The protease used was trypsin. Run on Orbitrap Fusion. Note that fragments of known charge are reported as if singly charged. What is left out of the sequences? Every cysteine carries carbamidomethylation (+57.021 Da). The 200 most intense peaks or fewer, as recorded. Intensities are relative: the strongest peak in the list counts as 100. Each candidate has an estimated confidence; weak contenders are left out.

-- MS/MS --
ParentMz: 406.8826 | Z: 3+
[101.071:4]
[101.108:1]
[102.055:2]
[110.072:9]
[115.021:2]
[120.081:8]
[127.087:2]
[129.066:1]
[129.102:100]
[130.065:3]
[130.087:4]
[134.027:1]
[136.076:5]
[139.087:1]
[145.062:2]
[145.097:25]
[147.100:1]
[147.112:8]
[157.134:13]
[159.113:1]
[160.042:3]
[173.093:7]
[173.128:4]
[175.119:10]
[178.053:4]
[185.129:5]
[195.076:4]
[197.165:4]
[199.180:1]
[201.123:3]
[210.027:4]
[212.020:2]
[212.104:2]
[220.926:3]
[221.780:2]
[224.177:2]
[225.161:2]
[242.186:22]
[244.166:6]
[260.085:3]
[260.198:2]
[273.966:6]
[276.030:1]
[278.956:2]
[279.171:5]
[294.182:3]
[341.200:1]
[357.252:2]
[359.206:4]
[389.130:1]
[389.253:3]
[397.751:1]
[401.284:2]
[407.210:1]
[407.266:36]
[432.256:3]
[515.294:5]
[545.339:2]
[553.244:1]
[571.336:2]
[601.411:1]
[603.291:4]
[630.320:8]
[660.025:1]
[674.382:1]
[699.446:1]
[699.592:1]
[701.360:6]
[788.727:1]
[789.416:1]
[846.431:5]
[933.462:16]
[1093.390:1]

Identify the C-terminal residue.
That is arginine (R).

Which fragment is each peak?
175.119 = y1, 432.256 = y3, 545.339 = y4, 674.382 = y5, 789.416 = y6, 846.431 = y7, 933.462 = y8, 173.093 = b2, 145.097 = a2, 101.108 = imm(K), 102.055 = imm(E)

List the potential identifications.
TALSGDELKER
Estimated probability: 99%

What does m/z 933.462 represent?
The peak at m/z 933.462 is y8: the last 8 residues (SGDELKER), charge 1+.

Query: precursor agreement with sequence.
A theoretical m/z of 406.8823 puts the error at +0.6 ppm.